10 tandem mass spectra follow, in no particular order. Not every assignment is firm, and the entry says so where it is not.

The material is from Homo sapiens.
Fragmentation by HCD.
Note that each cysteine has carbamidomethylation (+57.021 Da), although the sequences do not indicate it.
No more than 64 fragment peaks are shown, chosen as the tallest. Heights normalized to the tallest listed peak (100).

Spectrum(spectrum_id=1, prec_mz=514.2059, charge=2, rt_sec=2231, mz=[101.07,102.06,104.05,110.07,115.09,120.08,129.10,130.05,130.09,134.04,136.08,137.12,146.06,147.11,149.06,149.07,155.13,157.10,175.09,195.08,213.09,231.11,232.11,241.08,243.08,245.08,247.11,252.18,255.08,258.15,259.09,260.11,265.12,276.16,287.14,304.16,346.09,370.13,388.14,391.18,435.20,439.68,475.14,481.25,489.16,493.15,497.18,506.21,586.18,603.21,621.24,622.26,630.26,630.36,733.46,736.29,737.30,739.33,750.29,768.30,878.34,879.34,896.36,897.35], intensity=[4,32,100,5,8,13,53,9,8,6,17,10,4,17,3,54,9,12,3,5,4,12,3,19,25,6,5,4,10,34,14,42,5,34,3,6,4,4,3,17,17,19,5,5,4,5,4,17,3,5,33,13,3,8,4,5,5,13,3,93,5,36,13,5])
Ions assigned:
| m/z | ion |
|---|---|
| 147.11 | y1 |
| 276.16 | y2 |
| 391.18 | y3 |
| 506.21 | y4 |
| 621.24 | y5 |
| 768.30 | y6 |
| 896.36 | y7 |
| 260.11 | b2 |
| 129.10 | y1-H2O |
| 130.09 | y1-NH3 |
| 258.15 | y2-H2O |
| 750.29 | y6-H2O |
| 878.34 | y7-H2O |
| 879.34 | y7-NH3 |
| 439.68 | y7-H2O^2+ |
| 243.08 | b2-NH3 |
| 232.11 | a2 |
| 245.08 | internal DE |
| 346.09 | internal DDD |
| 101.07 | immonium Q |
| 102.06 | immonium E |
| 104.05 | immonium M |
| 120.08 | immonium F |
Peptide matches:
1. MQFDDDEK (secure, 99%)
Chemical formula: C42H62N10O18S
Intensity explained: 64%
Source protein: AP-2 complex subunit sigma (AP2S1, P53680)

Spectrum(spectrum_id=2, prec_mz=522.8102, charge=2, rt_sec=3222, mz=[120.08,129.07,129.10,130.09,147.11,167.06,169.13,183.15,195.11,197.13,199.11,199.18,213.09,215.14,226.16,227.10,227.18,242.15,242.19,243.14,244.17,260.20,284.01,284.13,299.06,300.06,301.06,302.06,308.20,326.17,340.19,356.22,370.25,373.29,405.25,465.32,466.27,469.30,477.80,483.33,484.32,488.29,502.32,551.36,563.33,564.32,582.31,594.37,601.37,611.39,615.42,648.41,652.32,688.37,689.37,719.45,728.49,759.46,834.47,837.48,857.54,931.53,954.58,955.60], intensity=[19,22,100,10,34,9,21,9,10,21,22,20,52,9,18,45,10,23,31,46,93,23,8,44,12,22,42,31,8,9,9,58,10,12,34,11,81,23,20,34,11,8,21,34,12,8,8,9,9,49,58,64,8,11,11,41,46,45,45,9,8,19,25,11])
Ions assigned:
| m/z | ion |
|---|---|
| 147.11 | y1 |
| 244.17 | y2 |
| 551.36 | y5 |
| 648.41 | y6 |
| 719.45 | y7 |
| 834.47 | y8 |
| 931.53 | y9 |
| 466.27 | y9^2+ |
| 326.17 | b3 |
| 688.37 | b7 |
| 129.10 | y1-H2O |
| 130.09 | y1-NH3 |
| 226.16 | y2-H2O |
| 183.15 | a2 |
| 284.13 | internal PDA |
| 308.20 | internal PPI |
| 405.25 | internal PPPI |
Peptide matches:
1. IPDAPPPIPK (secure, 99%)
Chemical formula: C50H81N11O13
Intensity explained: 39%
Source protein: Engulfment and cell motility protein 1 (ELMO1, Q92556)

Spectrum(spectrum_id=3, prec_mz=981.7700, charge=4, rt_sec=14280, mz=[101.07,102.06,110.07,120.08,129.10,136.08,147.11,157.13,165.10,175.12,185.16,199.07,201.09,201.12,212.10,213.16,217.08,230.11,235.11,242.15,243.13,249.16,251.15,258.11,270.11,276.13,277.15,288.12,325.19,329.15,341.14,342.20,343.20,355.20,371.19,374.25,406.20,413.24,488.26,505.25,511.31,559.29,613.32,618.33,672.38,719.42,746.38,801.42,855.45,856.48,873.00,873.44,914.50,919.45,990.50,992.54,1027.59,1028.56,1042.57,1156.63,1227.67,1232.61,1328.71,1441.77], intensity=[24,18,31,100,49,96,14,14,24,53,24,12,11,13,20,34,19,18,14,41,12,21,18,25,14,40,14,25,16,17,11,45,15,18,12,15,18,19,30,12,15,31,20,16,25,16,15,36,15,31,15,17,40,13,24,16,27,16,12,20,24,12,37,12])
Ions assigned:
| m/z | ion |
|---|---|
| 175.12 | y1 |
| 488.26 | y5 |
| 559.29 | y6 |
| 672.38 | y7 |
| 801.42 | y8 |
| 914.50 | y9 |
| 1027.59 | y10 |
| 1156.63 | y11 |
| 1227.67 | y12 |
| 1328.71 | y13 |
| 242.15 | internal AAV |
| 325.19 | internal GAPV |
| 342.20 | internal VLE |
| 371.19 | internal ELAG |
| 406.20 | internal LEY |
| 413.24 | internal AVLE |
| 102.06 | immonium E |
| 136.08 | immonium Y |
Peptide matches:
1. RKGNYAERVGAGAPVYM(+15.99)AAVLEYLTAEILELAGNAAR (probable, 90%)
Chemical formula: C173H279N49O53S
Intensity explained: 38%

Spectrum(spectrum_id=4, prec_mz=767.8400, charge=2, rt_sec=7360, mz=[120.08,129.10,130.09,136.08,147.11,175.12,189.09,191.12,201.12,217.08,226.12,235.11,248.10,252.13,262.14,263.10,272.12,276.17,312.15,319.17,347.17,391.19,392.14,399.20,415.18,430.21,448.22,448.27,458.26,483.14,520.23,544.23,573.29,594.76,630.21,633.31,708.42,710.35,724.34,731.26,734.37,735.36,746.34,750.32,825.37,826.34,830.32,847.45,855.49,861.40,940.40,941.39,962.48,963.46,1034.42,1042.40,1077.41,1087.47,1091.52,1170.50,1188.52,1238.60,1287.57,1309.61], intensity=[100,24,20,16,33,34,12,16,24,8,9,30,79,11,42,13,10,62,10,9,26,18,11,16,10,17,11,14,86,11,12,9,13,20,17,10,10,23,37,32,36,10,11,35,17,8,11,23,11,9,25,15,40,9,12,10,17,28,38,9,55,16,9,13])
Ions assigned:
| m/z | ion |
|---|---|
| 147.11 | y1 |
| 262.14 | y2 |
| 458.26 | y4 |
| 573.29 | y5 |
| 710.35 | y6 |
| 825.37 | y7 |
| 940.40 | y8 |
| 1087.47 | y9 |
| 544.23 | y9^2+ |
| 1188.52 | y10 |
| 594.76 | y10^2+ |
| 248.10 | b2 |
| 347.17 | b3 |
| 448.22 | b4 |
| 129.10 | y1-H2O |
| 130.09 | y1-NH3 |
| 1170.50 | y10-H2O |
| 430.21 | b4-H2O |
| 319.17 | a3 |
| 201.12 | internal VT |
| 235.11 | internal FD-CO |
| 263.10 | internal FD |
| 312.15 | internal DPV |
| 120.08 | immonium F |
Peptide matches:
1. (+43.01)-GFVTFDDHDPVDK (secure, 99%)
Chemical formula: C68H95N17O24
Intensity explained: 51%
Source protein: Heterogeneous nuclear ribonucleoproteins A2/B1 (HNRNPA2B1, P22626)

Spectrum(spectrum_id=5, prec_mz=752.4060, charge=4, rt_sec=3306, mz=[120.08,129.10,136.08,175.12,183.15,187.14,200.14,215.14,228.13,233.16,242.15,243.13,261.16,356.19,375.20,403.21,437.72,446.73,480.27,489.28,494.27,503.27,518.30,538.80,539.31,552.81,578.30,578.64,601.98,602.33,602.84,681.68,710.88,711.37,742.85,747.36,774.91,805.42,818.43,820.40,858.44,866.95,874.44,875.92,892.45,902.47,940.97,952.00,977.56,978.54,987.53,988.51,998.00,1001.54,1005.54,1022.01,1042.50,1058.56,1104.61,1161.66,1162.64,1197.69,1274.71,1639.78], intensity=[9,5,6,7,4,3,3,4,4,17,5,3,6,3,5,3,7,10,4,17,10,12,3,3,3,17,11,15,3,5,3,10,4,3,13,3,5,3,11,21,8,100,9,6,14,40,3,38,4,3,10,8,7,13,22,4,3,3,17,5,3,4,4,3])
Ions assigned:
| m/z | ion |
|---|---|
| 175.12 | y1 |
| 977.56 | y7 |
| 489.28 | y7^2+ |
| 710.88 | y11^2+ |
| 774.91 | y12^2+ |
| 818.43 | y13^2+ |
| 866.95 | y14^2+ |
| 578.30 | y14^3+ |
| 902.47 | y15^2+ |
| 601.98 | y15^3+ |
| 952.00 | y16^2+ |
| 1001.54 | y17^2+ |
| 518.30 | b5 |
| 805.42 | b8 |
| 403.21 | b8^2+ |
| 892.45 | b9 |
| 446.73 | b9^2+ |
| 1005.54 | b10 |
| 503.27 | b10^2+ |
| 1104.61 | b11 |
| 552.81 | b11^2+ |
| 1274.71 | b13 |
| 480.27 | y7-H2O^2+ |
| 858.44 | y14-NH3^2+ |
| 874.44 | b9-H2O |
| 437.72 | b9-H2O^2+ |
| 987.53 | b10-H2O |
| 494.27 | b10-H2O^2+ |
| 183.15 | a2 |
| 187.14 | internal TL-CO |
| 200.14 | internal LN-CO |
| 215.14 | internal TL |
| 228.13 | internal LN |
| 242.15 | internal QL |
| 136.08 | immonium Y |
| 578.64 | y14^3+ isotope |
Peptide matches:
1. PLGIHTGESIVVAPSQTLNDREYQLLR (probable, 90%)
Chemical formula: C132H216N38O42
Intensity explained: 73%
Source protein: Multifunctional protein CAD (CAD, P27708)

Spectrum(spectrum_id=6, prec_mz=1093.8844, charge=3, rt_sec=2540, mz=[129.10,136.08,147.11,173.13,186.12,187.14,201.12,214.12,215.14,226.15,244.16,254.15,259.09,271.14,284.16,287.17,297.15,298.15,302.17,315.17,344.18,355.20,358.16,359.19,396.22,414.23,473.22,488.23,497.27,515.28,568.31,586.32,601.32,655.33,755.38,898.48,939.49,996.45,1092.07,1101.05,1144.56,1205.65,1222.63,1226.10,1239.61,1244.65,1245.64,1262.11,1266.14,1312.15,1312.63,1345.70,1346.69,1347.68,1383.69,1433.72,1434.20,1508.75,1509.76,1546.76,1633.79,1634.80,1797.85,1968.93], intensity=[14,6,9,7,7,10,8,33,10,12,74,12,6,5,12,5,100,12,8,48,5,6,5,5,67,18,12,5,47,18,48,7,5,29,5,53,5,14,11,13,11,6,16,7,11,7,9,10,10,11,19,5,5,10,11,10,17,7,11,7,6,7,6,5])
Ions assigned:
| m/z | ion |
|---|---|
| 147.11 | y1 |
| 244.16 | y2 |
| 359.19 | y3 |
| 488.23 | y4 |
| 601.32 | y5 |
| 898.48 | y8 |
| 1239.61 | y11 |
| 939.49 | y16^2+ |
| 1222.63 | y22^2+ |
| 1266.14 | y23^2+ |
| 1433.72 | y26^2+ |
| 214.12 | b2 |
| 315.17 | b3 |
| 414.23 | b4 |
| 515.28 | b5 |
| 586.32 | b6 |
| 129.10 | y1-H2O |
| 226.15 | y2-H2O |
| 297.15 | b3-H2O |
| 396.22 | b4-H2O |
| 497.27 | b5-H2O |
| 568.31 | b6-H2O |
| 186.12 | a2 |
| 287.17 | a3 |
| 173.13 | internal TV-CO |
| 187.14 | internal IT-CO |
| 201.12 | internal TV |
| 215.14 | internal IT |
| 284.16 | internal TVT-H2O |
| 302.17 | internal TVT |
| 355.20 | internal KPE |
| 358.16 | internal LED |
| 655.33 | internal PSLLED |
| 136.08 | immonium Y |
Peptide matches:
1. (+43.01)-GITVTAYSPLGSPDRPWAKPEDPSLLEDPK (secure, 99%)
Chemical formula: C147H227N37O48
Intensity explained: 73%

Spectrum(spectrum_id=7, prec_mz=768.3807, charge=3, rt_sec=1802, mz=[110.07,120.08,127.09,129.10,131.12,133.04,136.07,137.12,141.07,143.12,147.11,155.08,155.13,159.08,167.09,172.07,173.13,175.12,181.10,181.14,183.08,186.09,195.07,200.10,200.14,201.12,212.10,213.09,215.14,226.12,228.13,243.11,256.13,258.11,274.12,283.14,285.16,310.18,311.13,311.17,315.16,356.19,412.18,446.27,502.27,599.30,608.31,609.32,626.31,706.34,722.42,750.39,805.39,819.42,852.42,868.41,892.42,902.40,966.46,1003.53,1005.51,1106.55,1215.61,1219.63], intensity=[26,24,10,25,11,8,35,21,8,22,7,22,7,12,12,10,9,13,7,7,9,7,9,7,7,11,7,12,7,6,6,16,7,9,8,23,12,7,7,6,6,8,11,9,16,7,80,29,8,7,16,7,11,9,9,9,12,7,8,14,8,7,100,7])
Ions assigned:
| m/z | ion |
|---|---|
| 175.12 | y1 |
| 446.27 | y4 |
| 722.42 | y6 |
| 1003.53 | y9 |
| 502.27 | y9^2+ |
| 1215.61 | y11 |
| 608.31 | y11^2+ |
| 750.39 | y14^2+ |
| 599.30 | y11-H2O^2+ |
| 243.11 | internal ANG |
| 285.16 | internal NGI |
| 356.19 | internal LANG |
| 110.07 | immonium H |
| 136.07 | immonium Y |
Peptide matches:
1. (+43.01)-M(+15.99)TAQELANGIPDSGHLYASIR (probable, 90%)
Chemical formula: C97H155N29O34S
Intensity explained: 41%
Source protein: Presequence protease, mitochondrial (PITRM1, Q5JRX3)

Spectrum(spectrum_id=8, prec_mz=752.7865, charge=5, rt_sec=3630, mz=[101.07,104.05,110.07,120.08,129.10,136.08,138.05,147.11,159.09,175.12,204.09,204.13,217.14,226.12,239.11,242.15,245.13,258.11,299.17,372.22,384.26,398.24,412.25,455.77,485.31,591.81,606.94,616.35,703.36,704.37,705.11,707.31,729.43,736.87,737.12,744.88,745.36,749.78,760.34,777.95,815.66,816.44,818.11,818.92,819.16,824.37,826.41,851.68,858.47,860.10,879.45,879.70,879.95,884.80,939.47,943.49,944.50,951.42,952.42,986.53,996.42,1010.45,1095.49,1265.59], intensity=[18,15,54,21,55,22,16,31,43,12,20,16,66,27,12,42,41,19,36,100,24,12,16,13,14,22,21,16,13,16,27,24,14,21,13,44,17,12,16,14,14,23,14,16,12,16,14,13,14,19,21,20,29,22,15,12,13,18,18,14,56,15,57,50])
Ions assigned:
| m/z | ion |
|---|---|
| 147.11 | y1 |
| 703.36 | y6 |
| 816.44 | y7 |
| 944.50 | y8 |
| 591.81 | y10^2+ |
| 826.41 | y22^3+ |
| 939.47 | y26^3+ |
| 245.13 | b2 |
| 943.49 | b8 |
| 129.10 | y1-H2O |
| 299.17 | b5-H2O^2+ |
| 217.14 | a2 |
| 101.07 | immonium Q |
| 104.05 | immonium M |
| 110.07 | immonium H |
| 704.37 | y6 isotope |
Peptide matches:
1. MLLEKDVNPGGKEETPGQRPAVTETHQLAELNEK with an M+1 precursor (uncertain, 60%)

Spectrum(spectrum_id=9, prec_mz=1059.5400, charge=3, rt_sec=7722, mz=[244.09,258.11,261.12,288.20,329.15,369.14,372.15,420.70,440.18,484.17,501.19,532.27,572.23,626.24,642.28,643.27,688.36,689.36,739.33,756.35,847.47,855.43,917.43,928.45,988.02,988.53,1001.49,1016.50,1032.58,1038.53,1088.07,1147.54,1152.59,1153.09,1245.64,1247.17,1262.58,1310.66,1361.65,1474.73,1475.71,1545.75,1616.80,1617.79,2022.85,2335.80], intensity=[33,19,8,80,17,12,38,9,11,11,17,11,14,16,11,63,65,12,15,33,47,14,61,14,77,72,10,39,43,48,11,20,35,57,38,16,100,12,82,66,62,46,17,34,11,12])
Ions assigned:
| m/z | ion |
|---|---|
| 288.20 | y2 |
| 532.27 | y4 |
| 688.36 | y6 |
| 917.43 | y8 |
| 1016.50 | y9 |
| 1147.54 | y10 |
| 1262.58 | y11 |
| 1361.65 | y12 |
| 1474.73 | y13 |
| 1545.75 | y14 |
| 1616.80 | y15 |
| 1001.49 | y18^2+ |
| 928.45 | y17-H2O^2+ |
| 329.15 | internal QEA |
| 372.15 | internal DQQ |
| 501.19 | internal DQQE |
Peptide matches:
1. LGRTLGLYGKDQQEAALVDMVNDGVEDLR with an M+1 precursor (probable, 90%)
Chemical formula: C135H223N39O47S
Intensity explained: 44%
Source protein: Glutathione S-transferase P (GSTP1, P09211)

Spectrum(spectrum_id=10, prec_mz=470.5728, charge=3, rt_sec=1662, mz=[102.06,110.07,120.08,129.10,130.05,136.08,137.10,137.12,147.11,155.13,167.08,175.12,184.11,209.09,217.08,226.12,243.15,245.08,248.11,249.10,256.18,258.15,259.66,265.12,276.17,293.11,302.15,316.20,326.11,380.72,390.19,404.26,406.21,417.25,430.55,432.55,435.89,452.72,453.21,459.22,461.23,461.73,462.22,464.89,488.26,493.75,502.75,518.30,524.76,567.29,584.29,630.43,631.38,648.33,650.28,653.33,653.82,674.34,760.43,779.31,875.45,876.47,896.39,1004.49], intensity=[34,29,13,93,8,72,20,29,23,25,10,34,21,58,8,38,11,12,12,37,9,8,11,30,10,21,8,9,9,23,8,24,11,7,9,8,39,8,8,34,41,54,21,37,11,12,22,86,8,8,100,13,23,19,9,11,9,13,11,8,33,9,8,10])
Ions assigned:
| m/z | ion |
|---|---|
| 276.17 | y2 |
| 404.26 | y3 |
| 518.30 | y4 |
| 259.66 | y4^2+ |
| 631.38 | y5 |
| 316.20 | y5^2+ |
| 760.43 | y6 |
| 380.72 | y6^2+ |
| 875.45 | y7 |
| 1004.49 | y8 |
| 502.75 | y8^2+ |
| 584.29 | y9^2+ |
| 648.33 | y10^2+ |
| 432.55 | y10^3+ |
| 243.15 | b2 |
| 406.21 | b3 |
| 650.28 | b5 |
| 779.31 | b6 |
| 102.06 | y1-H2O |
| 493.75 | y8-H2O^2+ |
| 226.12 | b2-NH3 |
| 464.89 | precursor-NH3^3+ |
| 217.08 | internal ED-CO |
| 245.08 | internal ED |
| 265.12 | internal YE-CO |
| 293.11 | internal YE |
| 136.08 | immonium Y |
Peptide matches:
1. NKYEDEINKRT (secure, 99%)
Chemical formula: C59H96N18O22
Intensity explained: 47%